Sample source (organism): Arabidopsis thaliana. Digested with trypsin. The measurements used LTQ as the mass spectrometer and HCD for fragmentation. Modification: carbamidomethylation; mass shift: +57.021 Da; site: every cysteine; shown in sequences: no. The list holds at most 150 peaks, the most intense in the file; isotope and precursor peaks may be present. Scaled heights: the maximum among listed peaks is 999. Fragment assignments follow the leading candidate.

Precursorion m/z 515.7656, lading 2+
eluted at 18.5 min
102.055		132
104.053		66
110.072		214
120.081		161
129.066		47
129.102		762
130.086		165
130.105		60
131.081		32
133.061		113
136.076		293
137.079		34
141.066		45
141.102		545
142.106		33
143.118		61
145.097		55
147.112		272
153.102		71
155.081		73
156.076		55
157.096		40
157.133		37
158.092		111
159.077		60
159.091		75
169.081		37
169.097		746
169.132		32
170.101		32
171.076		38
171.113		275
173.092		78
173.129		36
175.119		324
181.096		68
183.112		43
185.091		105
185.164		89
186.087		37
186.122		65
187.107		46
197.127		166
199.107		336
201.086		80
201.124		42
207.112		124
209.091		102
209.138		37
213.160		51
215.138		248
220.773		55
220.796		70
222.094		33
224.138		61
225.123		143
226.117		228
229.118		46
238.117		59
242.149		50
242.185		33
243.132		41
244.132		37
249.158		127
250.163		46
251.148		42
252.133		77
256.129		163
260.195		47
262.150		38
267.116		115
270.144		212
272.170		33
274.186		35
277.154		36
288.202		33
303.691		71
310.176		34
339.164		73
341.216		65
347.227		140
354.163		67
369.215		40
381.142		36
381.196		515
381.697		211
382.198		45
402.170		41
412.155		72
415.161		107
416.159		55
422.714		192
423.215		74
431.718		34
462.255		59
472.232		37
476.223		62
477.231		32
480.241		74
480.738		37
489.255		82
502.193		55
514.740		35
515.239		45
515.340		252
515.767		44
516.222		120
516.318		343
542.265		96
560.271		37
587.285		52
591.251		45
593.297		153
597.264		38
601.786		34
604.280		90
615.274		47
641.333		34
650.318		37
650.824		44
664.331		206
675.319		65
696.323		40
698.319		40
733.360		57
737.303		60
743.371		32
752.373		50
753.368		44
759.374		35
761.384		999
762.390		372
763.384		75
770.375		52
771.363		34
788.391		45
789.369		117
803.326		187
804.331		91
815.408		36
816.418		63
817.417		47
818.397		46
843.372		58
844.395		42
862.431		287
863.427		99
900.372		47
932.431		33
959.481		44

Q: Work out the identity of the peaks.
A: {"147.112": "y1 +K", "260.195": "y2 +L", "347.227": "y3 +S", "462.255": "y4 +D", "593.297": "y5 +M", "664.331": "y6 +A", "761.384": "y7 +P", "381.196": "y7++", "862.431": "y8 +T", "431.718": "y8++", "959.481": "y9 +P", "480.241": "y9++", "169.097": "b2 +AP", "270.144": "b3 +T", "129.102": "y1-H2O", "130.086": "y1-NH3", "242.185": "y2-H2O", "743.371": "y7-H2O", "422.714": "y8-H2O++", "252.133": "b3-H2O", "141.102": "a2", "242.149": "a3", "515.767": "parent++", "415.161": "int. PAMD", "502.193": "int. PAMDS", "104.053": "immonium M", "130.105": "y1-H2O M+1", "142.106": "a2 M+1", "170.101": "b2 M+1", "381.697": "y7++ M+1", "382.198": "y7++ M+2", "423.215": "y8-H2O++ M+1", "480.738": "y9++ M+1", "762.390": "y7 M+1", "863.427": "y8 M+1"}

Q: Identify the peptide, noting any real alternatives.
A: APTPAMDSLK
Est. probability: 99%

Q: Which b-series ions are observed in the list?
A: b2 and b3.

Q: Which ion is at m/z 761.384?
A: The signal at m/z 761.384 corresponds to y7, namely the last 7 residues (PAMDSLK), charge 1+.

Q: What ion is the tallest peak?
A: Identity of m/z 761.384: y7 - the last 7 residues (PAMDSLK), charge 1+.